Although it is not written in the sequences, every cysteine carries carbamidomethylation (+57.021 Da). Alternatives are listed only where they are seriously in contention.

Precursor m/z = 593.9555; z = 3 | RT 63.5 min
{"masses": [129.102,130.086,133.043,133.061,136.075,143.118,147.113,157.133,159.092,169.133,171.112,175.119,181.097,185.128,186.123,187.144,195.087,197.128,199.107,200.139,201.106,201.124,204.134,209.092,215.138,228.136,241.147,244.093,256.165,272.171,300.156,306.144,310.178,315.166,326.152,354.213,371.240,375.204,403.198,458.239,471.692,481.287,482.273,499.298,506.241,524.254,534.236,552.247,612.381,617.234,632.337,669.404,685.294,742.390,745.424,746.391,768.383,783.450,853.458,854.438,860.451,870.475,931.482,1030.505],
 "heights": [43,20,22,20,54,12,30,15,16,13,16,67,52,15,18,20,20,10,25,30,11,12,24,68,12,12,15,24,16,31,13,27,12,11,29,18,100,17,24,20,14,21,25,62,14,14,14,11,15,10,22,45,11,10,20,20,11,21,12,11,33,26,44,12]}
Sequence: EPPPMPTCSNGLQPVR
Estimated confidence: 0.99
Next best: none found
Modifications: only the fixed ones; Elemental formula: C75H122N22O24S2; Calculated monoisotopic mass: 1778.8444 Da; Error: +0.2 ppm; Bonds covered: 9 of 15; Order not fixed by the main ion series: E1-M5, P6-T7, P14-V15
Assigned peaks: y1 at 175.12, y3 at 371.24, y3^2+ at 186.12, y4 at 499.30, y5 at 612.38, y6 at 669.40, y7 at 783.45, y8 at 870.48, y9 at 1030.51, b5 at 552.25, y3-17 at 354.21, y4-18 at 481.29, y4-17 at 482.27, y8-17 at 853.46, y14-18^2+ at 768.38, b2-18 at 209.09, b3-18 at 306.14, b4-18 at 403.20, b5-18 at 534.24, a2 at 199.11, a5 at 524.25, internal PPM at 326.15, internal PTCSNG at 617.23, imm. C(cam) at 133.04

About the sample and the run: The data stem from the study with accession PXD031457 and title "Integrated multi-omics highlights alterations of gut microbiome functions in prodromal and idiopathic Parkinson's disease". Recorded for this sample: organism: human gut metagenome; material: feces. The protein sample was treated with trypsin for digestion. Acquisition was done on Q Exactive HF.